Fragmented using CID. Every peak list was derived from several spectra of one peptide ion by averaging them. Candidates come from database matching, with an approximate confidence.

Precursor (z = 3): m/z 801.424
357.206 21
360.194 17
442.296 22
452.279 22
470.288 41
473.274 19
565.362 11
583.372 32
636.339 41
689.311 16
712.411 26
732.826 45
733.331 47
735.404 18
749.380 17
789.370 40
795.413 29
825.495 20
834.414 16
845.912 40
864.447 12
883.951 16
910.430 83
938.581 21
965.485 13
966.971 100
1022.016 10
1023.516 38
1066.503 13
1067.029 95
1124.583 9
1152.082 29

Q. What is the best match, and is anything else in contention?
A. VGISLLEILSSHSSDEVYLGQR, probability 99%

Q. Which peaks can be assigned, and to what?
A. 357.21 b4, 360.19 y3, 442.30 a5, 452.28 b5-H2O, 470.29 b5, 473.27 y4, 565.36 b6-H2O, 583.37 b6, 636.34 y5, 689.31 y12²⁺, 712.41 b7, 732.83 y13²⁺, 733.33 y13²⁺ M+1, 735.40 y6, 749.38 y20³⁺, 789.37 y14²⁺, 795.41 p-H2O³⁺, 825.50 b8, 834.41 b16²⁺, 845.91 y15²⁺, 864.45 y7, 883.95 b17²⁺, 910.43 y16²⁺, 938.58 b9, 965.49 b18²⁺, 966.97 y17²⁺, 1022.02 b19²⁺, 1023.52 y18²⁺, 1066.50 y9, 1067.03 y19²⁺, 1152.08 y21²⁺